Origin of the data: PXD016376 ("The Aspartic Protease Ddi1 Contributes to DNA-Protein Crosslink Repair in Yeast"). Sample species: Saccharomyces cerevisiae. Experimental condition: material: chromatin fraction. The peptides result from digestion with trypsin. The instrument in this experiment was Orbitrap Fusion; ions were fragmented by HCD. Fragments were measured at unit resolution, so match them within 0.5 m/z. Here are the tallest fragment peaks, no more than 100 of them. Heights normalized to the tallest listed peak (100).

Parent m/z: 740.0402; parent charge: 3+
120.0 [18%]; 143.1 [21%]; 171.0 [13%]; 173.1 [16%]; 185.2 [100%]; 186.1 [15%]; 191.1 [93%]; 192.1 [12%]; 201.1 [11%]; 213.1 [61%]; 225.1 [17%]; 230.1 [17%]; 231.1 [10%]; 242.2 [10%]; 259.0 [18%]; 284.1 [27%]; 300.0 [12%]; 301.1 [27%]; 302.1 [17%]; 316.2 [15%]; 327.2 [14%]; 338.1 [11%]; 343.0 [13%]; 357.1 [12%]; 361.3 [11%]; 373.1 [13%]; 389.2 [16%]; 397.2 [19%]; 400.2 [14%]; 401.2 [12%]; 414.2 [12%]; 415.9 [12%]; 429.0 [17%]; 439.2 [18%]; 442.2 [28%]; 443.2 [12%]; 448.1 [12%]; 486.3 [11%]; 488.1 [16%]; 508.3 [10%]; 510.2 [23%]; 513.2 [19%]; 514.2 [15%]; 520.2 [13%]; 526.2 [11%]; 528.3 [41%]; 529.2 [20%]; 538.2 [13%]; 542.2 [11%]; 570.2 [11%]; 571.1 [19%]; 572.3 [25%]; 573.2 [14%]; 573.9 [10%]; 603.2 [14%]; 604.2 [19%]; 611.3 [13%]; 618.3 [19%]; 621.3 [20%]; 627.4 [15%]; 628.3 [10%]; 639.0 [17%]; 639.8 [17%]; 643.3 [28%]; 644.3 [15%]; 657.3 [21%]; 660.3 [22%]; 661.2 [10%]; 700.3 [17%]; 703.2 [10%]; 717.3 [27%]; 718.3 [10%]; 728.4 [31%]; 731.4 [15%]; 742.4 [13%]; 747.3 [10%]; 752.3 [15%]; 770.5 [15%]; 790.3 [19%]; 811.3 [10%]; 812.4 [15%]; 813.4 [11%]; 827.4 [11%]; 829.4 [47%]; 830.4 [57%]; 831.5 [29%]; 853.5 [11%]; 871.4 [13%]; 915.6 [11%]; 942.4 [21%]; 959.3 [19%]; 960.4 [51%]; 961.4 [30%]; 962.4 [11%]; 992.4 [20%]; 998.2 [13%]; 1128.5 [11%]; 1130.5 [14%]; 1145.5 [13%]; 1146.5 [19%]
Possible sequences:
#1 VINDAFGIEEGLMTTVHSLTA (confident)
Theoretical neutral mass: 2217.0987 Da
Mass error: +0.0 ppm
Intensity explained: 46%
Source protein: Glyceraldehyde-3-phosphate dehydrogenase 3 (TDH3, P00359)
Position in protein: 161-181
Specificity: one end was not made by the enzyme
Order taken from the database: V1-I2, H17-L19, T20-A21
Interpreted peaks: 120.0 F immonium, 173.1 y2-H2O+, 185.2 a2+, 191.1 y2+, 213.1 b2+, 327.2 b3+, 373.1 y4-H2O+, 414.2 a4+, 442.2 b4+, 510.2 y5-H2O+, 513.2 b5+, 528.3 y5+, 627.4 y6+, 643.3 b6-NH3+, 644.3 b6-NH3+ isotope, 660.3 b6+, 661.2 b6+ isotope, 700.3 b7-NH3+, 717.3 b7+, 718.3 b7+ isotope, 728.4 y7+, 829.4 y8+, 830.4 b8+, 831.5 b8+ isotope, 853.5 y16++, 942.4 b9-NH3+ or y9-H2O+, 960.4 y9+, 961.4 y9+ isotope, 1130.5 y11+, 1145.5 b11+